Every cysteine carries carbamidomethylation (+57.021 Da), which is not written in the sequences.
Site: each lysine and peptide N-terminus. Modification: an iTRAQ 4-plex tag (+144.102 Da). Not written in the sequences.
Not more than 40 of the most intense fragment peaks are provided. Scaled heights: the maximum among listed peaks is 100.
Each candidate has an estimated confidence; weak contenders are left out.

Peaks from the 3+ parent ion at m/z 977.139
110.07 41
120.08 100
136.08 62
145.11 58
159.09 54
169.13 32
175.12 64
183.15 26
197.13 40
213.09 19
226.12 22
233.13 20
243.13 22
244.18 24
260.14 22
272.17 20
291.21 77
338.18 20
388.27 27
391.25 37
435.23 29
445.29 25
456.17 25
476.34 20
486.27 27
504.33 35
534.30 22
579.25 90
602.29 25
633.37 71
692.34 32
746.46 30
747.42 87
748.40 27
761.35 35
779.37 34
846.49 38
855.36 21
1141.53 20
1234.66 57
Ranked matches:
  DFGDLSFTNVPQDDPYNNLVVYPR, high, 99%
Formula: C130[13C]3H193N32[15N]O42 | Monoisotopic mass: 2928.4052 Da | Share of listed intensity explained: 59% | Cleavages seen: 12 of 23 | Precursor neutral mass: 2928.395 Da | Order not fixed by the main ion series: F2-D4, F7-N9, V10-D14, P15-N18
Fragment assignments:
175.12,y1
272.17,y2
435.23,y3
534.30,y4
633.37,y5
746.46,y6
1234.66,y10
260.14,b1
579.25,b4
692.34,b5
779.37,b6
1141.53,b9
761.35,b6-H2O
169.13,VP-CO internal
197.13,VP internal
213.09,DP internal
226.12,PQ internal
456.17,PQDD internal
602.29,PYNNL internal
120.08,imm(F)
136.08,imm(Y)
145.11,whole tag

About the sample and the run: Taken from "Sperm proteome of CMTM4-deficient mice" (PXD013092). The material is from Mus musculus. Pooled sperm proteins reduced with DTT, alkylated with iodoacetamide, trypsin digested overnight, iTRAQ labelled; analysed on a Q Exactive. Experimental condition: material: sperm; itraq mix: Cmtm4 knockout and wild type. Peptides were produced with trypsin as the protease. Measurements were performed with Q Exactive as the instrument.